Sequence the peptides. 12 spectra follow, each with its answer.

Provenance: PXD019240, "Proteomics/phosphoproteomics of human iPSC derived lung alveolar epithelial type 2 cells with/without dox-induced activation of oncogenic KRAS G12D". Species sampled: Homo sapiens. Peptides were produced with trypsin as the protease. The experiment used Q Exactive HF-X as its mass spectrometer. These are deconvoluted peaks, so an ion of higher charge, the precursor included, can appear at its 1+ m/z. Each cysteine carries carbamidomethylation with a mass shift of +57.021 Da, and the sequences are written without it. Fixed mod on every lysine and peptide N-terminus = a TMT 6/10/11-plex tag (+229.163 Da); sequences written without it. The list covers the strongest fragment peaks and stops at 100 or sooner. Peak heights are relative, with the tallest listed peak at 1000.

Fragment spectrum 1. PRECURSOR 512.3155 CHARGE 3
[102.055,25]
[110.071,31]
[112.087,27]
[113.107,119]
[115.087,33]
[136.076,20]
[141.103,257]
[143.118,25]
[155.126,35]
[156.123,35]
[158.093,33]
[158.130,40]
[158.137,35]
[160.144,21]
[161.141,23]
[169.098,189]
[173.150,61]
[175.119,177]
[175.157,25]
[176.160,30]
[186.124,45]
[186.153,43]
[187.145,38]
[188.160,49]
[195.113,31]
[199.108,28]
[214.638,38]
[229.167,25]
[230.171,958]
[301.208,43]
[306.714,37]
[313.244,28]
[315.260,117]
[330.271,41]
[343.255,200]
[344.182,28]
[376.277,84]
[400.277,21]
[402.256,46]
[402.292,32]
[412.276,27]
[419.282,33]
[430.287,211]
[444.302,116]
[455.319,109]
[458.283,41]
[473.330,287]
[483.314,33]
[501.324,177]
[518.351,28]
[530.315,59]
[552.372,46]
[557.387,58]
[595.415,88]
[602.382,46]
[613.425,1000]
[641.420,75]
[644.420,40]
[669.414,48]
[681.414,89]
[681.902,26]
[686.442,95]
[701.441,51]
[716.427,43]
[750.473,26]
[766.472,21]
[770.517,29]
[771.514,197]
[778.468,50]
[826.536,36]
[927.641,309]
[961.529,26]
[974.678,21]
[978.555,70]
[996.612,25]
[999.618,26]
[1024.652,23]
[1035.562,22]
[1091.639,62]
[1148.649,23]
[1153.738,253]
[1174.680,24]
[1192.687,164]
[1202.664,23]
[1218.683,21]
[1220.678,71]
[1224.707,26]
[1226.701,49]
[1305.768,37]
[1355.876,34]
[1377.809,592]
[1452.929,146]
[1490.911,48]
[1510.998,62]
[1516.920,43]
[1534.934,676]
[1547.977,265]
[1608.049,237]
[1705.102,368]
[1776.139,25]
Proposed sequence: ITLSGTNSKR
Match confidence: 90%
Next best: nothing close
Theoretical neutral mass: 1533.9244 Da
Protein match: Zinc finger protein 800 (ZNF800, Q2TB10)
Protein positions: 384-393
Peak identities: 175.119 (y1); 978.555 (y7); 1091.639 (y8); 1192.687 (y9); 343.255 (b1); 444.302 (b2); 557.387 (b3); 644.420 (b4); 701.441 (b5); 158.093 (y1-NH3); 602.382 (y3-NH3); 716.427 (y4-NH3); 961.529 (y7-NH3); 1174.680 (y9-H2O); 315.260 (a1); 1534.934 (parent); 112.087 (Imm-R-NH3); 230.171 (whole tag)

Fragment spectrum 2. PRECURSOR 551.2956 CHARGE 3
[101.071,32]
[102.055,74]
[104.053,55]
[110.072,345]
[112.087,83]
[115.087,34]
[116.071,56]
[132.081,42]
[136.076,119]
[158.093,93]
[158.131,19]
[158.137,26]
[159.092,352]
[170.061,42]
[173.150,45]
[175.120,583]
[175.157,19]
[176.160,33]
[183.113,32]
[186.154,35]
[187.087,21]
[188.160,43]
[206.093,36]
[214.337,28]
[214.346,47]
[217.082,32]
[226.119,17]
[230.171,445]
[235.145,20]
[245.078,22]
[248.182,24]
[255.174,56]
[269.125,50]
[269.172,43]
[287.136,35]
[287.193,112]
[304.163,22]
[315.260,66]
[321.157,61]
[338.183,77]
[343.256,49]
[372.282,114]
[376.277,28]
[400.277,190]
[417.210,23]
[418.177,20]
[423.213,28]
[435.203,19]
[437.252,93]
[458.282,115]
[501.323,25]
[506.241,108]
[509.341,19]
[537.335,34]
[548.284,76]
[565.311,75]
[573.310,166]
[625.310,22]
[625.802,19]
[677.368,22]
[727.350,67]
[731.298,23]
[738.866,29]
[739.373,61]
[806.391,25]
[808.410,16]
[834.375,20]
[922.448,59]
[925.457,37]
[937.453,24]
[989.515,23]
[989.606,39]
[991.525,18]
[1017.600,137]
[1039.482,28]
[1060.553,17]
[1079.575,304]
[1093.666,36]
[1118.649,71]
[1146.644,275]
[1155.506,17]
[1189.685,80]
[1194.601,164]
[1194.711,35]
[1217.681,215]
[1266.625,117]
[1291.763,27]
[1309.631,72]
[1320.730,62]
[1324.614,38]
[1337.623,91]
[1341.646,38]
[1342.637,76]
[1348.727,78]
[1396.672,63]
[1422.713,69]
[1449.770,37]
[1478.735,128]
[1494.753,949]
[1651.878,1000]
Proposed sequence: IDDSKEAMER
Match confidence: 99%
Next best: nothing close
Theoretical neutral mass: 1650.8653 Da
Protein match: Transformer-2 protein homolog alpha (TRA2A, Q13595)
Protein positions: 170-179
Peak identities: 175.120 (y1); 304.163 (y2); 435.203 (y3); 506.241 (y4); 1079.575 (y7); 1194.601 (y8); 1309.631 (y9); 343.256 (b1); 458.282 (b2); 573.310 (b3); 1017.600 (b5); 1146.644 (b6); 1217.681 (b7); 1348.727 (b8); 158.093 (y1-NH3); 287.136 (y2-NH3); 418.177 (y3-NH3); 565.311 (b6-NH3++); 315.260 (a1); 989.606 (a5); 1118.649 (a6); 1189.685 (a7); 1320.730 (a8); 1651.878 (parent); 102.055 (Imm-E); 104.053 (Imm-M); 112.087 (Imm-R-NH3); 230.171 (whole tag)

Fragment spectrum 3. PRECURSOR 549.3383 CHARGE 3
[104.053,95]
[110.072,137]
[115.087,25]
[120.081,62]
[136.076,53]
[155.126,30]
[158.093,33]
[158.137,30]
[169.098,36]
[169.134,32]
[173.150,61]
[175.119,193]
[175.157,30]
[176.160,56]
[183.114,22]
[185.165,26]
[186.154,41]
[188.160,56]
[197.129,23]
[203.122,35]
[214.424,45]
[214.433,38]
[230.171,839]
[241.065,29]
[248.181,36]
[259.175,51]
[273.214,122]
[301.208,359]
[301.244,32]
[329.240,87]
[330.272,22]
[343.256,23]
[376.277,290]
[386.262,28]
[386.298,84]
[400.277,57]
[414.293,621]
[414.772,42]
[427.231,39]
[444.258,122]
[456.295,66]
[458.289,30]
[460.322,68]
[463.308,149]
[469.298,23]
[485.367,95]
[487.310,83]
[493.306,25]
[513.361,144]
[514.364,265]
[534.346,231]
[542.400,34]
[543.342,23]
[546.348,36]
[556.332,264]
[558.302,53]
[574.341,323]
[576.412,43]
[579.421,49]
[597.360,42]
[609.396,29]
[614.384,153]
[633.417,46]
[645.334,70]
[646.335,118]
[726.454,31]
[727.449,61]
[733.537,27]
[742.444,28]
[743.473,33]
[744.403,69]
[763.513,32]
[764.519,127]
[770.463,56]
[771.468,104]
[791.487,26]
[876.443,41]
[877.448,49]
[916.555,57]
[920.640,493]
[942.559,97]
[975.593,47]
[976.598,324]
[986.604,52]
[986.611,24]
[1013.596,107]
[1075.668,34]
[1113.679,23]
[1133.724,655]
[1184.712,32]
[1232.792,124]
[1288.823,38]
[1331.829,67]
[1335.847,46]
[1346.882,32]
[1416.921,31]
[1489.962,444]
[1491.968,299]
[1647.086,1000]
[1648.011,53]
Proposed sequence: IRDQLSAVASK
Match confidence: 90%
Next best: nothing close
Theoretical neutral mass: 1644.9928 Da
Protein match: COMM domain-containing protein 9 (COMMD9, Q9P000)
Protein positions: 188-198
Peak identities: 376.277 (y1); 463.308 (y2); 534.346 (y3); 633.417 (y4); 791.487 (y6); 343.256 (b1); 614.384 (b3); 742.444 (b4); 942.559 (b6); 1013.596 (b7); 597.360 (b3-NH3); 543.342 (parent-H2O+++); 230.171 (whole tag)

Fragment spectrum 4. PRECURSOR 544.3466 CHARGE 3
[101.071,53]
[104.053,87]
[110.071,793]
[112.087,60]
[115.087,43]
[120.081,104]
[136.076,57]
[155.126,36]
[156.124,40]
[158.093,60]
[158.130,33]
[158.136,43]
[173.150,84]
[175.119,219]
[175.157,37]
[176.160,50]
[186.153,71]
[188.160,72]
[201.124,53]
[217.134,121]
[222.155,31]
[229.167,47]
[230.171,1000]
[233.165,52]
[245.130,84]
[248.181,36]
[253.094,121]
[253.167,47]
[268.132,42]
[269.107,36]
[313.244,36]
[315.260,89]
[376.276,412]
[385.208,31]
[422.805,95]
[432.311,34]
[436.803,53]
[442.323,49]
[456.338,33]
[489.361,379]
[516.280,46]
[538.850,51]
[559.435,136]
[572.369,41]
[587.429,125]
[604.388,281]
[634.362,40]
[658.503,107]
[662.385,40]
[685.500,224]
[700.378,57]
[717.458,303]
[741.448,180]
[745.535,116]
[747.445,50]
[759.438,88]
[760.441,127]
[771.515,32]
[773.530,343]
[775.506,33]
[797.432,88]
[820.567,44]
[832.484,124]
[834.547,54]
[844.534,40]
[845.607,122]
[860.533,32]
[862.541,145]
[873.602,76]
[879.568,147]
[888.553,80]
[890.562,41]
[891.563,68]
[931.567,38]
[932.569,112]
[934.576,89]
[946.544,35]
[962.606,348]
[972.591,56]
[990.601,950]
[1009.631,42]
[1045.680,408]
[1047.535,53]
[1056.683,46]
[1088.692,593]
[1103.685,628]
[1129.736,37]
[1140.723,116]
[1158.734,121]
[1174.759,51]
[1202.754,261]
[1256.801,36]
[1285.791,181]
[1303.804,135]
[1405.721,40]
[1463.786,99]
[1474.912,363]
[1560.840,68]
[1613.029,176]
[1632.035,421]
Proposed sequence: KVSVPSTVISR
Match confidence: 90%
Next best: nothing close
Theoretical neutral mass: 1630.0183 Da
Protein match: Ankyrin repeat domain-containing protein 17 (ANKRD17, O75179)
Protein positions: 1729-1739
Peak identities: 175.119 (y1); 662.385 (y6); 759.438 (y7); 587.429 (b1); 773.530 (b3); 436.803 (b4++); 1056.683 (b6); 1256.801 (b8); 158.093 (y1-NH3); 559.435 (a1); 658.503 (a2); 745.535 (a3); 112.087 (Imm-R-NH3); 230.171 (whole tag)

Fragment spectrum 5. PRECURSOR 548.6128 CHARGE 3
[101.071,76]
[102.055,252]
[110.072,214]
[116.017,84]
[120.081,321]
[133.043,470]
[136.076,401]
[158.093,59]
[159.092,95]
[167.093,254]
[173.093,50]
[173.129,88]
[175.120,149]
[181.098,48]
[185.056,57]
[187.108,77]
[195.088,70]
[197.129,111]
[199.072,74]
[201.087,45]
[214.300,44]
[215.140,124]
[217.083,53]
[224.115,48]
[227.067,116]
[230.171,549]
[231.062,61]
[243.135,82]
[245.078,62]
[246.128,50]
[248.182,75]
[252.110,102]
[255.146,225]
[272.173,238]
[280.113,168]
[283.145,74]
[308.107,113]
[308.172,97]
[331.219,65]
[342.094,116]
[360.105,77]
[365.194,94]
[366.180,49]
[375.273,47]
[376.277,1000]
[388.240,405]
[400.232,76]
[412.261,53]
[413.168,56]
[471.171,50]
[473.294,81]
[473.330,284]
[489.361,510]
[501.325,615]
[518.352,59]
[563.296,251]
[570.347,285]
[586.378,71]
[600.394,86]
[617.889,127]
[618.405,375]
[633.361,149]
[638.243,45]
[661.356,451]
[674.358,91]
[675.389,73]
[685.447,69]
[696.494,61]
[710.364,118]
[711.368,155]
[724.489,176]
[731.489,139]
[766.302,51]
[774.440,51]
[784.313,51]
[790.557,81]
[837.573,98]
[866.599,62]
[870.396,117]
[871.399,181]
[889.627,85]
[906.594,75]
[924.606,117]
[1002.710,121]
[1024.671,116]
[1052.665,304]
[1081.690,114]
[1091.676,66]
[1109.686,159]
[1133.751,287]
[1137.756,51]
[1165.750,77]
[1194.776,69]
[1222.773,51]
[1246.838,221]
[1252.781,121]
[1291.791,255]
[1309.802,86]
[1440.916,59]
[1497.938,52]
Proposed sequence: TGICICFYQPR
Match confidence: 99%
Next best: nothing close
Theoretical neutral mass: 1642.8163 Da
Protein match: ATP-dependent RNA helicase DDX50 (DDX50, Q9BQ39)
Protein positions: 485-495
Peak identities: 175.120 (y1); 272.173 (y2); 400.232 (y3); 563.296 (y4); 710.364 (y5); 870.396 (y6); 331.219 (b1); 388.240 (b2); 501.325 (b3); 661.356 (b4); 774.440 (b5); 158.093 (y1-NH3); 255.146 (y2-NH3); 473.330 (a3); 633.361 (a4); 471.171 (internal CFY); 101.071 (Imm-Q); 120.081 (Imm-F); 133.043 (Imm-C(cam)); 136.076 (Imm-Y); 230.171 (whole tag)

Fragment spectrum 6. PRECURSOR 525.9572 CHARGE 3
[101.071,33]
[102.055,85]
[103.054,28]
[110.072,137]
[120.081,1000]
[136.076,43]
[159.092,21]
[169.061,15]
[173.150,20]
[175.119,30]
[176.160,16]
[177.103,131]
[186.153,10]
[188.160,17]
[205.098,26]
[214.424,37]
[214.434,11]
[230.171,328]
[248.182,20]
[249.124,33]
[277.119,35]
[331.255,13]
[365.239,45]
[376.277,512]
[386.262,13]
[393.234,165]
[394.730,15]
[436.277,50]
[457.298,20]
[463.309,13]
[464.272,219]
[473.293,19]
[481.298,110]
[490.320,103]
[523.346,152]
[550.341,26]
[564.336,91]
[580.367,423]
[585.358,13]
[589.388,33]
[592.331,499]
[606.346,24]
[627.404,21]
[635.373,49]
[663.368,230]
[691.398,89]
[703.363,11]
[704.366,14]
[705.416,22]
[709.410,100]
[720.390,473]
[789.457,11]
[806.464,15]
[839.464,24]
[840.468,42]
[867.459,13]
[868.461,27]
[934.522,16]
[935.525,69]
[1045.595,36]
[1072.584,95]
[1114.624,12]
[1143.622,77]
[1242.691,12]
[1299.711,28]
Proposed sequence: YAQAGFEGFK
Match confidence: 99%
Next best: nothing close
Theoretical neutral mass: 1574.8499 Da
Protein match: U5 small nuclear ribonucleoprotein 200 kDa helicase (SNRNP200, O75643)
Protein positions: 470-479
Peak identities: 376.277 (y1); 523.346 (y2); 580.367 (y3); 709.410 (y4); 393.234 (b1); 464.272 (b2); 592.331 (b3); 663.368 (b4); 720.390 (b5); 867.459 (b6); 691.398 (y4-H2O); 703.363 (b5-NH3); 365.239 (a1); 436.277 (a2); 564.336 (a3); 635.373 (a4); 839.464 (a6); 177.103 (internal GF-CO); 205.098 (internal GF); 249.124 (internal FE-CO); 277.119 (internal FE); 101.071 (Imm-Q); 102.055 (Imm-E); 120.081 (Imm-F); 136.076 (Imm-Y); 230.171 (whole tag)

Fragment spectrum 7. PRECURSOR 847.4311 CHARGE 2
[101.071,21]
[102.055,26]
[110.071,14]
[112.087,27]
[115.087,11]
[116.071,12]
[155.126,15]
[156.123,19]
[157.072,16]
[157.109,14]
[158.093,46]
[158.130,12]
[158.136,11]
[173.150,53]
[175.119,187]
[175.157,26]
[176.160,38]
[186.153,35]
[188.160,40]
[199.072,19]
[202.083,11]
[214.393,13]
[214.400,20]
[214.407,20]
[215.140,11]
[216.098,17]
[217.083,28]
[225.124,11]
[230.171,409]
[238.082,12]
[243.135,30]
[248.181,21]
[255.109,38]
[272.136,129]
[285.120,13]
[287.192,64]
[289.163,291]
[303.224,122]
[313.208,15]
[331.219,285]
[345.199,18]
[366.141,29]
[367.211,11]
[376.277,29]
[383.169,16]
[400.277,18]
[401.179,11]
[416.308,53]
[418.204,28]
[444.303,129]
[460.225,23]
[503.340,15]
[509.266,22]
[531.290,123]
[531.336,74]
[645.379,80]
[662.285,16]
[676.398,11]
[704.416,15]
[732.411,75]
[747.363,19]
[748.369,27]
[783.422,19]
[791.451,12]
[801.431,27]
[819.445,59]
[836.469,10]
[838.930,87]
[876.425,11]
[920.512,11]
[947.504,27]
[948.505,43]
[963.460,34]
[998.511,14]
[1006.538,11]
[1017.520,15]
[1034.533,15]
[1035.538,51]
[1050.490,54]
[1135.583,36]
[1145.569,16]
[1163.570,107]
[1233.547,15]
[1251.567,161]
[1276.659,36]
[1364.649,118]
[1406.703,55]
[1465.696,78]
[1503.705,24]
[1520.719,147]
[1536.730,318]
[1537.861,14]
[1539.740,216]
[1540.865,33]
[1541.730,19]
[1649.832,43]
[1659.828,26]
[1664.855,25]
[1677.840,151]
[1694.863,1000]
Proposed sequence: TLSNSSQSELENR
Match confidence: 99%
Next best: nothing close
Theoretical neutral mass: 1692.8481 Da
Protein match: Golgin subfamily A member 5 (GOLGA5, Q8TBA6)
Protein positions: 578-590
Peak identities: 175.119 (y1); 289.163 (y2); 418.204 (y3); 531.290 (y4); 747.363 (y6); 331.219 (b1); 444.303 (b2); 531.336 (b3); 645.379 (b4); 732.411 (b5); 819.445 (b6); 947.504 (b7); 1034.533 (b8); 1163.570 (b9); 1276.659 (b10); 157.109 (y1-H2O); 158.093 (y1-NH3); 272.136 (y2-NH3); 401.179 (y3-NH3); 1233.547 (y11-NH3); 801.431 (b6-H2O); 1145.569 (b9-H2O); 303.224 (a1); 416.308 (a2); 503.340 (a3); 704.416 (a5); 791.451 (a6); 1006.538 (a8); 1135.583 (a9); 101.071 (Imm-Q); 102.055 (Imm-E); 112.087 (Imm-R-NH3); 230.171 (whole tag)

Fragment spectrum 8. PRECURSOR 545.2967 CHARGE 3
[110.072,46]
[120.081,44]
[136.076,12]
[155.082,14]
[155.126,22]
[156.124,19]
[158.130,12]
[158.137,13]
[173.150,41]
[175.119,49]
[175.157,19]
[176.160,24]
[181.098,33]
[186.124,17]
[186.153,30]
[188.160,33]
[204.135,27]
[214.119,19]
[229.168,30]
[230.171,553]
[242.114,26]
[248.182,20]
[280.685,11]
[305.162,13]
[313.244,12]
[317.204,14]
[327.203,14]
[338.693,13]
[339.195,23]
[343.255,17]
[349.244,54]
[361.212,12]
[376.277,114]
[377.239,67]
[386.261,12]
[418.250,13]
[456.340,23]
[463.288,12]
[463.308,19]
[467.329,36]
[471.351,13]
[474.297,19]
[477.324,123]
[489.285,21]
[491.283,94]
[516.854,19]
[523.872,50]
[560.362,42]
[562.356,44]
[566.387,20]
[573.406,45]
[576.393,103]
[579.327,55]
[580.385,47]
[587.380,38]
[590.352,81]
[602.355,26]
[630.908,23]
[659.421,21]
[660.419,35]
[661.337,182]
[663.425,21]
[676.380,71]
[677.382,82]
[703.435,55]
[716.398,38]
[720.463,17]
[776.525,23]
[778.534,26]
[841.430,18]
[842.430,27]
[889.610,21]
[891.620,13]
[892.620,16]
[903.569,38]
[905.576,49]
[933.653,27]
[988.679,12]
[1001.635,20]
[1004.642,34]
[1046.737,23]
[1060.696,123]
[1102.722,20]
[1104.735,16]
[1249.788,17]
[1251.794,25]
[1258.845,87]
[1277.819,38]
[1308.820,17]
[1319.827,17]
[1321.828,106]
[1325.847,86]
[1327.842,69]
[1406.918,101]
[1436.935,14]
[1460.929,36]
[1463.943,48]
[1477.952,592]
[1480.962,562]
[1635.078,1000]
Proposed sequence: STAGDPTVPGSLFR
Match confidence: 90%
Next best: nothing close
Theoretical neutral mass: 1632.8674 Da
Protein match: Conserved oligomeric Golgi complex subunit 1 (COG1, Q8WTW3)
Protein positions: 942-955
Peak identities: 175.119 (y1); 579.327 (y5); 676.380 (y6); 338.693 (y6++); 317.204 (b1); 418.250 (b2); 489.285 (b3); 661.337 (b5); 305.162 (y2-NH3); 841.430 (b7-H2O); 120.081 (Imm-F); 230.171 (whole tag)

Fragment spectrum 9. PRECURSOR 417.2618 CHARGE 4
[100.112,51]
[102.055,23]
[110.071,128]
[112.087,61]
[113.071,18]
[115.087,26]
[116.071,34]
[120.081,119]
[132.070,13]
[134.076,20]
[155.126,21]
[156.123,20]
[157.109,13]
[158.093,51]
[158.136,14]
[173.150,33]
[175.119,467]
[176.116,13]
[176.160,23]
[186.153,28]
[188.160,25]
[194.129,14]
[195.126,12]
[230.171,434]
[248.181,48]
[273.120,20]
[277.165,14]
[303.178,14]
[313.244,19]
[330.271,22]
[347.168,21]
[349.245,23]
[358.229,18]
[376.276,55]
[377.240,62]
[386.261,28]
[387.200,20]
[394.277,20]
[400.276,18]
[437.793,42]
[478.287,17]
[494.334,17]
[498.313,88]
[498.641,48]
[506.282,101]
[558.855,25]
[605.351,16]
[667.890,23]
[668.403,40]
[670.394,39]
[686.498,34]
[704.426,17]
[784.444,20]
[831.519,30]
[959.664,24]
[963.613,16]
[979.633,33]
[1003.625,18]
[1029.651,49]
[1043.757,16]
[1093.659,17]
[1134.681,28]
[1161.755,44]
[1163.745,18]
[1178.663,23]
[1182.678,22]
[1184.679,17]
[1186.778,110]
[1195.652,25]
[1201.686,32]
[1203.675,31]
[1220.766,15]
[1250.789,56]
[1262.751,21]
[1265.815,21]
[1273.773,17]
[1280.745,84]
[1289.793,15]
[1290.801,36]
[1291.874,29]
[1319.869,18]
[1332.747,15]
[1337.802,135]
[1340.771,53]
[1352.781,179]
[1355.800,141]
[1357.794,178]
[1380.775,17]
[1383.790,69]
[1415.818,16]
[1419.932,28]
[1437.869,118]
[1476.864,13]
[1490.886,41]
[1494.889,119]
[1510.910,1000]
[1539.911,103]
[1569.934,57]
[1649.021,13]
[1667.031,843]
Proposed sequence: FEVKKGDR
Match confidence: 90%
Next best: nothing close
Theoretical neutral mass: 1665.0182 Da
Protein match: Deoxyuridine 5'-triphosphate nucleotidohydrolase, mitochondrial (DUT, P33316)
Protein positions: 209-216
Peak identities: 175.119 (y1); 347.168 (y3); 704.426 (y4); 1289.793 (y7); 377.240 (b1); 506.282 (b2); 605.351 (b3); 1319.869 (b5); 157.109 (y1-H2O); 158.093 (y1-NH3); 273.120 (y2-NH3); 349.245 (a1); 478.287 (a2); 1291.874 (a5); 102.055 (Imm-E); 112.087 (Imm-R-NH3); 120.081 (Imm-F); 230.171 (whole tag)

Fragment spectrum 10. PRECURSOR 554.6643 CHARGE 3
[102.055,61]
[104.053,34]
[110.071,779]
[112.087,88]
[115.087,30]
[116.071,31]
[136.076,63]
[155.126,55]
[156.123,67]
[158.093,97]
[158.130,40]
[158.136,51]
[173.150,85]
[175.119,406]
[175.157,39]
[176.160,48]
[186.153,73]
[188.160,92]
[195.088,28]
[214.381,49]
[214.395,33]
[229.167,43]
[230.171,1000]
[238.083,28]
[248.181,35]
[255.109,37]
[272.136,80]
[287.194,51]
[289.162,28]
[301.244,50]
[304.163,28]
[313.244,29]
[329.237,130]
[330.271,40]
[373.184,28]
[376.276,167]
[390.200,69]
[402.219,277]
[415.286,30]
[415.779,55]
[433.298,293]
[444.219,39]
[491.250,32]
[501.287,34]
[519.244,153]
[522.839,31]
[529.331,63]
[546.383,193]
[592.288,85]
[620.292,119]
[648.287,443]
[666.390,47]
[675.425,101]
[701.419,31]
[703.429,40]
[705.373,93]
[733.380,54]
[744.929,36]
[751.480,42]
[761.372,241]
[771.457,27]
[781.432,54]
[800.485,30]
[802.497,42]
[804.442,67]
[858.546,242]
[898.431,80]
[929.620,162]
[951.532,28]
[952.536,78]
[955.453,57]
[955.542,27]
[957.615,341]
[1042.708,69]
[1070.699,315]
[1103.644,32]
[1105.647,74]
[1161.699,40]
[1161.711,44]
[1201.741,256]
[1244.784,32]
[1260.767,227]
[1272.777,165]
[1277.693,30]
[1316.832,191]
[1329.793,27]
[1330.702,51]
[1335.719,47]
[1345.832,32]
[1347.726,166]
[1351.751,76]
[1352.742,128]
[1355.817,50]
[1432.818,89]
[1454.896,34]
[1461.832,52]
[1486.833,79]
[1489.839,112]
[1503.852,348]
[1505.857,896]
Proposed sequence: GDVKVIMATNR
Match confidence: 99%
Next best: nothing close
Theoretical neutral mass: 1660.9700 Da
Protein match: 26S proteasome regulatory subunit 4 (PSMC1, P62191)
Protein positions: 323-333
Peak identities: 175.119 (y1); 289.162 (y2); 592.288 (y5); 705.373 (y6); 804.442 (y7); 1161.699 (y8); 1260.767 (y9); 287.194 (b1); 402.219 (b2); 501.287 (b3); 858.546 (b4); 957.615 (b5); 1070.699 (b6); 1201.741 (b7); 1272.777 (b8); 158.093 (y1-NH3); 272.136 (y2-NH3); 373.184 (y3-NH3); 444.219 (y4-NH3); 1355.817 (b9-H2O); 929.620 (a5); 1042.708 (a6); 1244.784 (a8); 104.053 (Imm-M); 112.087 (Imm-R-NH3); 230.171 (whole tag)

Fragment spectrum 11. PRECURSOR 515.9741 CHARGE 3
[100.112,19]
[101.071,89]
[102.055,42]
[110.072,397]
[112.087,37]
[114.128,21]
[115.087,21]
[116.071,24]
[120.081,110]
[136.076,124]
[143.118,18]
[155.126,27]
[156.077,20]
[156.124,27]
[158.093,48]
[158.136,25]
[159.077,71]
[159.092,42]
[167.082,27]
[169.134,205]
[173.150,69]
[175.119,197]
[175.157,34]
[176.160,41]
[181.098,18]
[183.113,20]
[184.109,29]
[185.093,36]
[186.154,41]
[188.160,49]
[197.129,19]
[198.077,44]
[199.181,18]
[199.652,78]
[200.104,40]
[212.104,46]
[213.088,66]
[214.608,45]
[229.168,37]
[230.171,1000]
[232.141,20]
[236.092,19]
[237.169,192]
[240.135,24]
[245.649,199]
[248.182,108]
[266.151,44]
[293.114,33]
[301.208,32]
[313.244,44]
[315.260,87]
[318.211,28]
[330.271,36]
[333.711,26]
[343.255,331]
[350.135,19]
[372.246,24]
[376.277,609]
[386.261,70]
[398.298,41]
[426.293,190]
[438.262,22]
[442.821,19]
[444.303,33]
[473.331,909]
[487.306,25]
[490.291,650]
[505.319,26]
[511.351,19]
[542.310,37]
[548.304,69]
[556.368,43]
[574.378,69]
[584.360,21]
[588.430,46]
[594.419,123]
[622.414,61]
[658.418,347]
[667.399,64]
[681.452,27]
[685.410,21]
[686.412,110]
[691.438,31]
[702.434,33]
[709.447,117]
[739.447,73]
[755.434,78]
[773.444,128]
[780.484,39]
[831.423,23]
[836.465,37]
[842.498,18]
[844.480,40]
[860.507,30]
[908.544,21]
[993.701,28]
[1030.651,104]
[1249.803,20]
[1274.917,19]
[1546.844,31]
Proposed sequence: LM(ox)PVSAQTPK
Match confidence: 99%
Next best: nothing close
Theoretical neutral mass: 1544.9002 Da
Protein match: M-phase phosphoprotein 8 (MPHOSPH8, Q99549)
Protein positions: 378-387
Peak identities: 376.277 (y1); 473.331 (y2); 237.169 (y2++); 574.378 (y3); 702.434 (y4); 860.507 (y6); 343.255 (b1); 490.291 (b2); 686.412 (b4); 773.444 (b5); 844.480 (b6); 556.368 (y3-H2O); 685.410 (y4-NH3); 842.498 (y6-H2O); 426.293 (b2-CH4SO); 622.414 (b4-CH4SO); 709.447 (b5-CH4SO); 755.434 (b5-H2O); 780.484 (b6-CH4SO); 908.544 (b7-CH4SO); 315.260 (a1); 658.418 (a4); 101.071 (Imm-Q); 230.171 (whole tag)

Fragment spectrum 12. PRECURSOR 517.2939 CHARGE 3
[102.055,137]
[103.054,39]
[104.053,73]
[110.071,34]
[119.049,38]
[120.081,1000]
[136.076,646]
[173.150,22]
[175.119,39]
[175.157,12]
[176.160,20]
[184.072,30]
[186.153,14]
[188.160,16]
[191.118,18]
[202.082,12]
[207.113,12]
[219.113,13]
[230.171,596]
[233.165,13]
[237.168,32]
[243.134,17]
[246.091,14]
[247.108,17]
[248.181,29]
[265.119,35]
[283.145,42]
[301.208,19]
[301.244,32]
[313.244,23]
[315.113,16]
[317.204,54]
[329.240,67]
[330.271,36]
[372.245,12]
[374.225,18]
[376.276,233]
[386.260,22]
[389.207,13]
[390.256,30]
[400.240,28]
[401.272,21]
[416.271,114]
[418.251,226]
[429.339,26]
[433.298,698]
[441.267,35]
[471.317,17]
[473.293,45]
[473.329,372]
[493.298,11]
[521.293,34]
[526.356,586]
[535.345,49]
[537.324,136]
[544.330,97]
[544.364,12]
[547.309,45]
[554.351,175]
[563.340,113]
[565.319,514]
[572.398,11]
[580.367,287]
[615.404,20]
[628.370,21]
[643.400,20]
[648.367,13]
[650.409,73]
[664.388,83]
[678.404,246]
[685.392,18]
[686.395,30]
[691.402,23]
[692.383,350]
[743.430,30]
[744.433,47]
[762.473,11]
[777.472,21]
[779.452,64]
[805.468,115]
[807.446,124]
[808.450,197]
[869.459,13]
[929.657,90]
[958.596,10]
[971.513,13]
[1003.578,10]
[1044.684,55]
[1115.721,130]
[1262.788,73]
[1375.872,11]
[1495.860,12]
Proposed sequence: STFIEYFGK
Match confidence: 99%
Next best: nothing close
Theoretical neutral mass: 1548.8594 Da
Protein match: Methylmalonic aciduria type A protein, mitochondrial (MMAA, Q8IVH4)
Protein positions: 157-165
Peak identities: 376.276 (y1); 433.298 (y2); 580.367 (y3); 743.430 (y4); 317.204 (b1); 418.251 (b2); 565.319 (b3); 678.404 (b4); 807.446 (b5); 416.271 (y2-NH3); 563.340 (y3-NH3); 400.240 (b2-H2O); 547.309 (b3-H2O); 390.256 (a2); 537.324 (a3); 650.409 (a4); 779.452 (a5); 243.134 (internal IE); 102.055 (Imm-E); 120.081 (Imm-F); 136.076 (Imm-Y); 230.171 (whole tag)